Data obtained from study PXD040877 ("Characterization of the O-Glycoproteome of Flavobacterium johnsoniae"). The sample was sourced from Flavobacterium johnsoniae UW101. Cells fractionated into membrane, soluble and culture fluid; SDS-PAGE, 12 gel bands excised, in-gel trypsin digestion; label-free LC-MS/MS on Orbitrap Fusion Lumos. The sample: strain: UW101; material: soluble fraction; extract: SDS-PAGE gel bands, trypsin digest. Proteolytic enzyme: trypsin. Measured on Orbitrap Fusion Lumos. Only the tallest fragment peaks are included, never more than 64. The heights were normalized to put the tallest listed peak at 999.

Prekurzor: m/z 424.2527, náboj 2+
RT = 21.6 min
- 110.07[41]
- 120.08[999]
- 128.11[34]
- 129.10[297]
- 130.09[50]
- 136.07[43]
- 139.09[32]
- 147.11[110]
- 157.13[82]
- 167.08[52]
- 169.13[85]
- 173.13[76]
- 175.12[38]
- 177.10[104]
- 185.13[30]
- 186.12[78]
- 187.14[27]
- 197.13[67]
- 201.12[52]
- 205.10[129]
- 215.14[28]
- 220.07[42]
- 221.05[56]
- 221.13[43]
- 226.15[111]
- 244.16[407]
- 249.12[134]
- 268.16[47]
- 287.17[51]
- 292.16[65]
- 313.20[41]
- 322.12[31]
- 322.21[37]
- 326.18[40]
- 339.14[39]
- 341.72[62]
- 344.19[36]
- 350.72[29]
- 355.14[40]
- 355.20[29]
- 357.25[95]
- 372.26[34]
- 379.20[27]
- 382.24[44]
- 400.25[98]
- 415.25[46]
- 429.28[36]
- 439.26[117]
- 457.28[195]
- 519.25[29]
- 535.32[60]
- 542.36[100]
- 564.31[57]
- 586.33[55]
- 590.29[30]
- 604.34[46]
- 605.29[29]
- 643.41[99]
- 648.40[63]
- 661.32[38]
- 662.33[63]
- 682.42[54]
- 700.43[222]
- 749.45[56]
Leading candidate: FGTGKLPK (confidence 99%)
Elemental formula: C40H66N10O10
Calculated mass: 846.4963 Da
Error: -6.5 ppm
Matched intensity: 61%
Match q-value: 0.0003
Source protein: Uncharacterized protein (Fjoh_4154, A5FCA6)
Position in protein: 174-181
Organism: Flavobacterium johnsoniae
What each peak is:
mz,ion
147.11,y1 +K
244.16,y2 +P
357.25,y3 +L
542.36,y5 +GK
643.41,y6 +T
322.21,y6^2
700.43,y7 +G
350.72,y7^2
205.10,b2 +FG
604.34,b6
129.10,y1-H2O
130.09,y1-NH3
226.15,y2-H2O
313.20,y6-H2O^2
682.42,y7-H2O
341.72,y7-H2O^2
586.33,b6-H2O
177.10,a2
415.25,p-H2O^2
186.12,internal GK
287.17,internal TGK
344.19,internal GTGK
400.25,internal TGKL
120.08,imm(F)
Likely co-fragmented peptide: VTLYKPK, 2+, precursor 424.76. Ions: b2 201.12, y3 372.26, y4 535.32, y5 648.40, y6 749.45